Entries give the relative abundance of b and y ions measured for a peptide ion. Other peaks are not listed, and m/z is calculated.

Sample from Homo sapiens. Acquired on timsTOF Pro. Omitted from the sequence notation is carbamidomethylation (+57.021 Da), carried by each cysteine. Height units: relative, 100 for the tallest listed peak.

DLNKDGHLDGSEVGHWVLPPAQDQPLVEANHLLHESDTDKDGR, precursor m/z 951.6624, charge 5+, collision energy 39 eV
* 580.252 100 y10²⁺
* 930.437 80 b17²⁺
* 504.741 78 b9²⁺
* 1073.530 76 y19²⁺
* 636.794 75 y11²⁺
* 390.685 73 b7²⁺
* 986.979 68 b18²⁺
* 1183.580 64 b22²⁺
* 1025.003 63 y18²⁺
* 854.406 62 y15²⁺
* 511.723 58 y9²⁺
* 586.283 54 b5
* 1035.506 52 b19²⁺
* 1294.620 50 y23²⁺
* 1305.123 49 b24²⁺
* 641.289 47 b12²⁺
* 691.337 45 y6
* 590.289 42 y5
* 818.887 37 y14²⁺
* 787.863 33 b15²⁺
* 1259.102 33 y22²⁺
* 1084.032 32 b20²⁺
* 1137.559 30 y20²⁺
* 232.140 24 y2
* 1065.496 21 b10
* 1437.661 20 b14
* 1272.582 19 y11
* 1241.093 18 b23²⁺
* 918.927 17 y16²⁺
* 1195.073 17 y21²⁺
* 693.336 16 y12²⁺
* 1119.551 16 b21²⁺
* 893.448 15 b8
* 475.262 8 y4
* 761.866 8 y13²⁺
* 1008.474 8 b9
* 1636.767 8 y14

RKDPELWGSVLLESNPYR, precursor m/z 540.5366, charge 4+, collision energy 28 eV
* 982.510 100 b8
* 435.235 97 y3
* 497.283 82 b4
* 535.275 77 b9²⁺
* 697.893 76 b12²⁺
* 584.809 62 b10²⁺
* 636.310 62 y5
* 739.410 49 b6
* 549.278 43 y4
* 626.326 35 b5
* 641.351 30 b11²⁺
* 765.353 30 y6
* 878.437 28 y7
* 1168.611 15 b10
* 925.489 11 b7

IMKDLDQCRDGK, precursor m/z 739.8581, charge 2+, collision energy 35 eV
* 635.293 100 y5
* 763.352 98 y6
* 1234.584 83 y10
* 1106.490 70 y9
* 878.378 57 y7
* 716.365 45 b6
* 1275.582 42 b10
* 991.463 18 y8
* 488.254 17 b4

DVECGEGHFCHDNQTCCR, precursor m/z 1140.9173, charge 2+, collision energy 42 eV
* 838.329 100 y6
* 561.197 94 b5
* 1397.514 64 y10
* 884.320 30 b8
* 1031.389 30 b9
* 1443.505 27 b12

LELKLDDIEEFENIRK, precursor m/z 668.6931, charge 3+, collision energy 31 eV
* 265.674 100 y4²⁺
* 881.473 88 y14²⁺
* 532.772 83 y8²⁺
* 589.314 83 y9²⁺
* 243.134 81 b2
* 468.251 75 y7²⁺
* 470.771 72 b8²⁺
* 597.397 71 b5
* 414.229 67 b7²⁺
* 824.931 67 y13²⁺
* 330.195 60 y5²⁺
* 535.292 58 b9²⁺
* 1064.537 55 y8
* 851.433 54 b14²⁺
* 760.883 53 y12²⁺
* 704.341 51 y11²⁺
* 1198.620 51 b10
* 935.495 48 y7
* 827.451 43 b7
* 1345.689 37 b11
* 646.828 31 y10²⁺
* 1407.675 28 y11
* 1069.578 23 b9
* 659.383 22 y5
* 940.535 11 b8

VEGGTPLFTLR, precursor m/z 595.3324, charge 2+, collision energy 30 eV
* 746.456 100 y6
* 961.547 95 y9
* 389.251 74 y3
* 286.140 64 b3
* 1090.589 63 y10
* 902.462 44 b9
* 536.319 39 y4
* 444.209 21 b5
* 847.504 20 y7
* 904.525 11 y8

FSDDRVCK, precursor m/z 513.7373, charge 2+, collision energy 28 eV
* 677.340 100 y5
* 406.212 75 y3
* 879.399 32 y7
* 621.263 31 b5
* 792.367 29 y6
* 562.313 23 y4
* 307.143 13 y2

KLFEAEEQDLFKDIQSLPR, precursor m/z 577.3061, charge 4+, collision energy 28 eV
* 666.370 100 y11²⁺
* 797.393 88 b13²⁺
* 478.780 85 y8²⁺
* 545.756 75 b9²⁺
* 713.430 72 y6
* 552.314 62 y9²⁺
* 600.346 61 y5
* 472.288 58 y4
* 828.457 58 y7
* 1103.621 57 y9
* 589.334 56 b5
* 718.377 47 b6
* 847.420 44 b7
* 518.297 33 b4
* 389.255 31 b3
* 385.256 14 y3
* 1090.505 12 b9

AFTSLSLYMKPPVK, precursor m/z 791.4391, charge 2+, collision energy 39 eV
* 440.287 100 y4
* 343.234 78 y3
* 862.486 70 y7
* 699.422 47 y6
* 568.382 35 y5
* 975.570 34 y8
* 407.193 31 b4
* 883.456 30 b8
* 520.277 23 b5
* 607.309 22 b6
* 320.160 18 b3
* 1062.602 17 y9
* 1435.765 17 b13
* 1014.496 16 b9
* 1262.718 16 y11
* 246.181 9 y2
* 1175.686 9 y10

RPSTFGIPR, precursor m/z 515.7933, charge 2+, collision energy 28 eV
* 442.277 100 y4
* 874.478 92 y8
* 272.172 86 y2
* 589.309 77 b5
* 759.415 72 b7
* 777.425 68 y7
* 856.468 65 b8
* 341.193 61 b3
* 589.346 49 y5
* 385.256 32 y3
* 690.393 15 y6